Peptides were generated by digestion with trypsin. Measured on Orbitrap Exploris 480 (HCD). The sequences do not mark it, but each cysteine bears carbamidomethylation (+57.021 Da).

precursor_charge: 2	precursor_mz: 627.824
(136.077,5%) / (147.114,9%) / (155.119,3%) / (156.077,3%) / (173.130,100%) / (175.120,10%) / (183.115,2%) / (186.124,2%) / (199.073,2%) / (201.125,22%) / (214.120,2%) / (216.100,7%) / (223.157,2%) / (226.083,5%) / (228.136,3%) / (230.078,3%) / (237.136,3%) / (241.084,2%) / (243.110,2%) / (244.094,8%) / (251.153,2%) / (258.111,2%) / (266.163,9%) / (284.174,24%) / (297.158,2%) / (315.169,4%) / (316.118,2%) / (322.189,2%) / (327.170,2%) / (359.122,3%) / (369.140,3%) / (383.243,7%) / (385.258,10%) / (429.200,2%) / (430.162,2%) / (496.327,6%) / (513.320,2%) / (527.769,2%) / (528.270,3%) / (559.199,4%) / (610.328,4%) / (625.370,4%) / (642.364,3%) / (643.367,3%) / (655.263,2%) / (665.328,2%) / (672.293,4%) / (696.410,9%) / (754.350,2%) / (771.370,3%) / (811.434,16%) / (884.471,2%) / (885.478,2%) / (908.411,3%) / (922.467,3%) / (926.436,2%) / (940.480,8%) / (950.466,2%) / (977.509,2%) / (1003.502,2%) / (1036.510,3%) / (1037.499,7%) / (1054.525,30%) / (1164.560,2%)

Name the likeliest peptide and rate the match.
TVNEDAELVHK (0.99)

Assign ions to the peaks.
147.11 = y1 | 284.17 = y2 | 383.24 = y3 | 496.33 = y4 | 625.37 = y5 | 696.41 = y6 | 811.43 = y7 | 940.48 = y8 | 1054.53 = y9 | 527.77 = y9++ | 201.13 = b2 | 315.17 = b3 | 266.16 = y2-H2O | 922.47 = y8-H2O | 1036.51 = y9-H2O | 1037.50 = y9-NH3 | 183.12 = b2-H2O | 297.16 = b3-H2O | 173.13 = a2 | 186.12 = internal VN-CO | 214.12 = internal VN | 216.10 = internal NE-CO | 226.08 = internal NE-H2O | 237.14 = internal VH | 244.09 = internal NE | 316.12 = internal EDA | 359.12 = internal NED | 429.20 = internal DAEL | 430.16 = internal NEDA

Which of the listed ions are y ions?
y1, y2, y3, y4, y5, y6, y7, y8 and y9.

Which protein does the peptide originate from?
Protein-lysine N-trimethyltransferase SMYD5 (101736384, A0A8R1WE22), residues 176 to 186.

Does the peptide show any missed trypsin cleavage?
The peptide contains none.

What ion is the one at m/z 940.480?
Ion: y8. m/z: 940.480. Corresponds to the last 8 residues (EDAELVHK), charge 1+.